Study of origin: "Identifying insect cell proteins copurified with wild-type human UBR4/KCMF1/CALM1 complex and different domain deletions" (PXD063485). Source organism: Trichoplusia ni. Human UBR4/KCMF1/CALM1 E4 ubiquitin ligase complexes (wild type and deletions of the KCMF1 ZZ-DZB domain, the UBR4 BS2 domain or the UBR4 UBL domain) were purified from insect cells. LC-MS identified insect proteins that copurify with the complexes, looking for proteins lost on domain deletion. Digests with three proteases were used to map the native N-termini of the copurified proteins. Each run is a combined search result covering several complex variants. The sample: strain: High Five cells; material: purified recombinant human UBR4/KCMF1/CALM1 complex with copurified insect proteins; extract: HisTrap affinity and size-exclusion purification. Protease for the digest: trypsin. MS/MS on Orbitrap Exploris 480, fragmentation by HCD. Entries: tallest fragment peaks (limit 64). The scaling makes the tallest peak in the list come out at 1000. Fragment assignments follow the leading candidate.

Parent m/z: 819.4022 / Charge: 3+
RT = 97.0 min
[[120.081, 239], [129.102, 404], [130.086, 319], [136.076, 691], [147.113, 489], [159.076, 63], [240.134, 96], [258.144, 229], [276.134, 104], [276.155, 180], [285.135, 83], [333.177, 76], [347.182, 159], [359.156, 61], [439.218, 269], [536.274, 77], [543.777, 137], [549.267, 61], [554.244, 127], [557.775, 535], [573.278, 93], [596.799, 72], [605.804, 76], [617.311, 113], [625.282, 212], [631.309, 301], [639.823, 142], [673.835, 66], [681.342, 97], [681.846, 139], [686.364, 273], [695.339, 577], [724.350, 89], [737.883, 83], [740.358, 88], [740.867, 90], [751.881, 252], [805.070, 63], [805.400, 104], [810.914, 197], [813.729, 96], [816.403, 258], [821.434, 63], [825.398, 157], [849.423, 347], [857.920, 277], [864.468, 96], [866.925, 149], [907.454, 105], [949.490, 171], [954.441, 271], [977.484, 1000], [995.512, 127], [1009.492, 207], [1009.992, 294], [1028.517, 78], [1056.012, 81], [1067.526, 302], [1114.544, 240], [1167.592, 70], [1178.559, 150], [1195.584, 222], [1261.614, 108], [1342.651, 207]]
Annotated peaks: y1 at 147.113, y2 at 276.155, y3 at 439.218, y4 at 554.244, y5 at 625.282, y6 at 724.350, y7 at 825.398, y8 at 954.441, y9 at 1067.526, y10 at 1195.584, y11 at 1342.651, y12^2 at 740.358, b2 at 347.182, b4 at 573.278, b5 at 686.364, b6 at 849.423, b7 at 977.484, b8 at 1114.544, b8^2 at 557.775, b9 at 1261.614, b9^2 at 631.309, b10^2 at 695.339, b11^2 at 751.881, b12^2 at 816.403, b13^2 at 866.925, b16^2 at 1009.492, y1-H2O at 129.102, y1-NH3 at 130.086, y2-H2O at 258.144, y10-NH3 at 1178.559, b8-NH3^2 at 549.267, b13-H2O^2 at 857.920, b14-H2O^2 at 907.454, a6 at 821.434, a7 at 949.490, precursor-NH3^3 at 813.729, FQ internal at 276.134, HF internal at 285.135, imm F at 120.081, imm Y at 136.076, b16^2 13C at 1009.992
Suggested sequence: [Carbamyl]-FRPELYQHFQIETVADYEK
Conf.: likely, 75%